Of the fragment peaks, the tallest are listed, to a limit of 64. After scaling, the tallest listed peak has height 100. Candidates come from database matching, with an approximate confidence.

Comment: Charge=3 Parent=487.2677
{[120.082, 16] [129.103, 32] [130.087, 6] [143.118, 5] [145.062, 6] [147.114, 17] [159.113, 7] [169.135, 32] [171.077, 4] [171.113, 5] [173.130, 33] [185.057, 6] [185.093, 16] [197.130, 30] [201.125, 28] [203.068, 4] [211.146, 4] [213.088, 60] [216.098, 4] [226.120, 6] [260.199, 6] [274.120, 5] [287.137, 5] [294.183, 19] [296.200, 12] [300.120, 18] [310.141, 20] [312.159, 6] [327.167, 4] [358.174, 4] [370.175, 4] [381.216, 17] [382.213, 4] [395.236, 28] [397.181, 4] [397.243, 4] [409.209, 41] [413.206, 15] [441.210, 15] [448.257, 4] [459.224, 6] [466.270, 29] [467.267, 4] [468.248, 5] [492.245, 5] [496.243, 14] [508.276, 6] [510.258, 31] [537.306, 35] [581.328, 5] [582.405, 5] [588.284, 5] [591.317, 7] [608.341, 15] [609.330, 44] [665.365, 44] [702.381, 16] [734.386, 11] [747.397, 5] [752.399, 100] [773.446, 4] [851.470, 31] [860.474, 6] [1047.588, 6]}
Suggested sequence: ISPDPVVSGAAATFK, 99%
Formula: C66H106N16O21 | Bond coverage: 12 of 14 | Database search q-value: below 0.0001 | Observed mass: 1458.781 Da | Residues whose order the peaks leave open: I1-S2, P3-D4
Ion assignments: 752.399 [y8] | 213.088 [int PD] | 665.365 [y7] | 609.330 [b6] | 409.209 [int PDPV] | 537.306 [y5] | 173.130 [a2] | 169.135 [int PV-CO] | 129.103 [y1-H2O] | 851.470 [y9] | 510.258 [b5] | 197.130 [int PV] | 466.270 [y4] | 395.236 [y3] | 201.125 [b2] | 310.141 [int PDP] | 294.183 [y2] | 300.120 [int SPD] | 147.114 [y1] | 120.082 [immonium F] | 185.093 [int SP] | 413.206 [b4] | 608.341 [y6] | 296.200 [int PVV] | 734.386 [y8-H2O] | 591.317 [b6-H2O] | 145.062 [int SG] | 312.159 [int DPV] | 130.087 [y1-NH3] | 1047.588 [y11] | 492.245 [b5-H2O] | 287.137 [int SGAA] | 216.098 [int SGA] | 448.257 [y4-H2O]

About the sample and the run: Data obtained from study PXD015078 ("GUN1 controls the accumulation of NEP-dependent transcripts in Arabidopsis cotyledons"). Organism: Arabidopsis thaliana. The sample: strain: Col-0; genotype: wild type; material: seedlings (cotyledons); treatment: lincomycin; time: 6 days after sowing; extract: soluble protein fraction. The peptides result from digestion with trypsin. Mass spectrometer: Q Exactive.